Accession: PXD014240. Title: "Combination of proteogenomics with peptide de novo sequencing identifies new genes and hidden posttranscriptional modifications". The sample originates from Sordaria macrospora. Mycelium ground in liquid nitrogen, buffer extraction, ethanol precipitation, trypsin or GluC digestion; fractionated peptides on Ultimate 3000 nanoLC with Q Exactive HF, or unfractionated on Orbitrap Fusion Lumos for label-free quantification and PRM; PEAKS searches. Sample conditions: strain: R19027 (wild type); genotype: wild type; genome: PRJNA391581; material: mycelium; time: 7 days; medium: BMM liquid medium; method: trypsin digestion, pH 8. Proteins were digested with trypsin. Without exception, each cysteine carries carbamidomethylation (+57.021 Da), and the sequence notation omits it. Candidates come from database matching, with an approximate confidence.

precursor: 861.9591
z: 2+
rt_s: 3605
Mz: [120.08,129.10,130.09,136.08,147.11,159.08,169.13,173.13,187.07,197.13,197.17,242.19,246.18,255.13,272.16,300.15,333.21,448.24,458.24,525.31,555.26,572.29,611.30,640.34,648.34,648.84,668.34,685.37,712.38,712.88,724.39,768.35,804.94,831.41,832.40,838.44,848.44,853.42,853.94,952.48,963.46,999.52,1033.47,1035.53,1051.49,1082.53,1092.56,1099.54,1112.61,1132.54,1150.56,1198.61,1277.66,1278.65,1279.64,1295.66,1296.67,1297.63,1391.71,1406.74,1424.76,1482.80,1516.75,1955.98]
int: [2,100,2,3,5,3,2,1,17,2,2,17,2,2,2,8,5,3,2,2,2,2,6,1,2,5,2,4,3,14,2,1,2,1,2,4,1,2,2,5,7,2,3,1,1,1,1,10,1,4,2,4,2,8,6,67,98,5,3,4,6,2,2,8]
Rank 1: DALKPVFNNLYDSVK
Chance of being right: 99%
Competing matches: none close
Modified residues: none | Elemental formula: C79H123N19O24 | Intensity explained: 77% | Bonds covered: 13 of 14 | Protein: Ketol-acid reductoisomerase, mitochondrial (SMACR_03111, A0A8S8ZUD5) | Taxon: Sordaria macrospora
Marked peaks: 147.11 is y(1) +K, 246.18 is y(2) +V, 333.21 is y(3) +S, 448.24 is y(4) +D, 611.30 is y(5) +Y, 724.39 is y(6) +L, 838.44 is y(7) +N, 952.48 is y(8) +N, 1099.54 is y(9) +F, 1198.61 is y(10) +V, 1295.66 is y(11) +P, 648.34 is y(11)^2, 712.38 is y(12)^2 +K, 187.07 is b(2) +DA, 300.15 is b(3) +L, 525.31 is b(5) +KP, 999.52 is b(9), 1112.61 is b(10) +L, 129.10 is y(1)-H2O, 130.09 is y(1)-NH3, 1082.53 is y(9)-NH3, 1277.66 is y(11)-H2O, 1278.65 is y(11)-NH3, 1406.74 is y(12)-NH3, 159.08 is a(2), 272.16 is a(3), 458.24 is int. PVFN, 572.29 is int. PVFNN, 685.37 is int. PVFNNL, 136.08 is imm. Y, 1296.67 is y(11) iso1